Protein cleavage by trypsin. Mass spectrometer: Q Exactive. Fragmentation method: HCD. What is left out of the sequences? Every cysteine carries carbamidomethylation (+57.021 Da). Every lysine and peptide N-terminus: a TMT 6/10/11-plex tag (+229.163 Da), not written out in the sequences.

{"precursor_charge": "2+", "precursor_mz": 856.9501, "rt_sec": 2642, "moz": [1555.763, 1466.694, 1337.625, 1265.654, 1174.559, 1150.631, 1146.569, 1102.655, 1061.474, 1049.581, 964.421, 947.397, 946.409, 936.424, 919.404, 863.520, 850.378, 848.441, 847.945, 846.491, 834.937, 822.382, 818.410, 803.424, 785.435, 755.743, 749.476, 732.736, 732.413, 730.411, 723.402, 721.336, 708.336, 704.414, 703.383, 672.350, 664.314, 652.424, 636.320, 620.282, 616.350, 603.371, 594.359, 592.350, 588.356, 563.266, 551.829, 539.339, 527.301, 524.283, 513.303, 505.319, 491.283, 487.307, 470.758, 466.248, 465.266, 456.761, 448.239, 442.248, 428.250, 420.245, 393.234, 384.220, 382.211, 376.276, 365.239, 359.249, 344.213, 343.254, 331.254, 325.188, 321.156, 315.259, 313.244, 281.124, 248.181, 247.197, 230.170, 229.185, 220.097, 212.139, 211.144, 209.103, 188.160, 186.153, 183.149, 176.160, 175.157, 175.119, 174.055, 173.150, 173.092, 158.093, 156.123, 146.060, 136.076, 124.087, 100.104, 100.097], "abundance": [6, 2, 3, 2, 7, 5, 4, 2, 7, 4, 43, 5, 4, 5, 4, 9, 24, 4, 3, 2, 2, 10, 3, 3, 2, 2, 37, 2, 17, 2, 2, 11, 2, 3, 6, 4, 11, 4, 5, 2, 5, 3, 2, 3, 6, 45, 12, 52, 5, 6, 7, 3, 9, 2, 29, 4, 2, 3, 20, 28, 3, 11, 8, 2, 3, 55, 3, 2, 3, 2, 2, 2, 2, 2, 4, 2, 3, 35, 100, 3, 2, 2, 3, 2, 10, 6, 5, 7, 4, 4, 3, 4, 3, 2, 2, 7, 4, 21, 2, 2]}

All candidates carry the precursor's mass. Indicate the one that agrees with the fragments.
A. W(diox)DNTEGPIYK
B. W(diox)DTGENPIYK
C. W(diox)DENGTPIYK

B, i.e. W(diox)DTGENPIYK. The b and y ions that match come to 12 for A, 17 for B and 12 for C.

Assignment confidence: good
Peak assignments: 136.08 -> immonium Y | 183.15 -> int PI-CO | 211.14 -> int PI | 230.17 -> cleaved tag | 325.19 -> int NPI | 359.25 -> y1-NH3 | 376.28 -> y1 | 420.25 -> a1 | 448.24 -> b1 | 539.34 -> y2 | 563.27 -> b2 | 636.32 -> a3 | 652.42 -> y3 | 664.31 -> b3 | 721.34 -> b4 | 749.48 -> y4 | 822.38 -> a5 | 846.49 -> y5-NH3 | 847.95 -> prec-H2O++ | 848.44 -> prec-NH3++ | 850.38 -> b5 | 863.52 -> y5 | 936.42 -> a6 | 946.41 -> b6-H2O | 947.40 -> b6-NH3 | 964.42 -> b6 | 1049.58 -> y7 | 1061.47 -> b7 | 1146.57 -> a8 | 1150.63 -> y8 | 1174.56 -> b8 | 1265.65 -> y9 | 1337.63 -> b9